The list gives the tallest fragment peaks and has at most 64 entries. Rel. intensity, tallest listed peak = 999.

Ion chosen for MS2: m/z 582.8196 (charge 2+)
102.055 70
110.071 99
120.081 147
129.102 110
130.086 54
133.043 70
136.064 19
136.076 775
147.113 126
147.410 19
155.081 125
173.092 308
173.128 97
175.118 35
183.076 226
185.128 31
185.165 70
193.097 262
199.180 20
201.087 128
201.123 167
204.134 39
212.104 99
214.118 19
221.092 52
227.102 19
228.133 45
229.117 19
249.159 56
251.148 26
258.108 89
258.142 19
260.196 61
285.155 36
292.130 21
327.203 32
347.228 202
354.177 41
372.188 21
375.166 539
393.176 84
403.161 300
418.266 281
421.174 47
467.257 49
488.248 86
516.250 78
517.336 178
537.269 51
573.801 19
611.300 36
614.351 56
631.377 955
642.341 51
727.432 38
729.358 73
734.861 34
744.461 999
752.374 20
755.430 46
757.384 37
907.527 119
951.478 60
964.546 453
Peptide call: EAGYINVASLK (confidence 99%)
Calculated monoisotopic mass: 1163.6186 Da | Backbone bonds with an ion: 9 of 10 | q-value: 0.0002 | Observed mass: 1163.625 Da
Peaks accounted for:
102.055,a1+
129.102,y1-H2O+
130.086,y1-NH3+
136.076,imm(Y)
147.113,y1+
173.092,a2+
173.128,internal SL-CO
183.076,b2-H2O+
193.097,internal GY-CO
201.087,b2+
201.123,internal SL
214.118,internal NV
221.092,internal GY
228.133,internal IN
258.108,b3+
258.142,internal VAS
260.196,y2+
285.155,internal NVA
292.130,internal AGY
327.203,internal INV
347.228,y3+
372.188,internal NVAS
393.176,a4+
403.161,b4-H2O+
418.266,y4+
421.174,b4+
516.250,b5-H2O+
517.336,y5+
614.351,y6-NH3+
631.377,y6+
727.432,y7-NH3+
729.358,b7-H2O+
744.461,y7+
907.527,y8+
964.546,y9+

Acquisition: Experimental condition: run type: standard; material: synthetic tryptic peptide pool. Instrument: Orbitrap Fusion ETD; fragmentation: HCD. Sample: chemically synthesised peptides.